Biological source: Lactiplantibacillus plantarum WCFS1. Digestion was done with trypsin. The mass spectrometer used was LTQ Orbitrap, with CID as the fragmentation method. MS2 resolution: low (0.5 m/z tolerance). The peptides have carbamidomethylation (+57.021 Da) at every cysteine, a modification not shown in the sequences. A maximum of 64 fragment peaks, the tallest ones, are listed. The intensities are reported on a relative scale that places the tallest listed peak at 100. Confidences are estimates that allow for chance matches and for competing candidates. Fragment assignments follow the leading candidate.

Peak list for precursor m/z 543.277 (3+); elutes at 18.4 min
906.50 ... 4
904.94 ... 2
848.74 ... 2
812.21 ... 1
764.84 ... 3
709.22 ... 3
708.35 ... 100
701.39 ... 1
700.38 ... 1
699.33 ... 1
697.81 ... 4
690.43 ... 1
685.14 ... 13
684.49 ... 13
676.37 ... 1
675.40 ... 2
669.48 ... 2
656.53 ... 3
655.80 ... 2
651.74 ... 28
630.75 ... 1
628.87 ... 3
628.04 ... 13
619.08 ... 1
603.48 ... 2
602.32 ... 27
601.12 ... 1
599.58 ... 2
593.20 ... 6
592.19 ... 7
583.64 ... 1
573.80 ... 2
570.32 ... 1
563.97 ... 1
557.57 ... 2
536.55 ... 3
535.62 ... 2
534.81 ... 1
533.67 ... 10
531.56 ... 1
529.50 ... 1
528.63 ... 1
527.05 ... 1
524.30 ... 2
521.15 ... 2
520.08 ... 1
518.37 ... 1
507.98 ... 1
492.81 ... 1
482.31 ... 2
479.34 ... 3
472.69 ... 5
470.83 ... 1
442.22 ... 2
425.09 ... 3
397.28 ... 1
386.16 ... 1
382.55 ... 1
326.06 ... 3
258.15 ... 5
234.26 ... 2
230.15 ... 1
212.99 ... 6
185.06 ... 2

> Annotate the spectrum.
y13^2 = 708.35; y12^2 = 651.74; y11^2 = 602.32; b2 = 212.99; y13^3 = 472.69; b13^2 = 697.81; b3 = 326.06; y14^2 = 764.84; b4 = 425.09; y10^2 = 573.80

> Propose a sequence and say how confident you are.
VLLVGCSSPTHQDSK - very strong, 99%

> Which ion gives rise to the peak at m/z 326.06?
mz=326.06; ion=b3; description=the first 3 residues (VLL), charge 1+

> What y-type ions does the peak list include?
y10, y11, y12, y13 and y14.

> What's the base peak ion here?
The ion y13^2 gives the peak at m/z 708.35; it corresponds to the last 13 residues (LVGCSSPTHQDSK), charge 2+.

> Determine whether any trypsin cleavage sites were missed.
None were missed.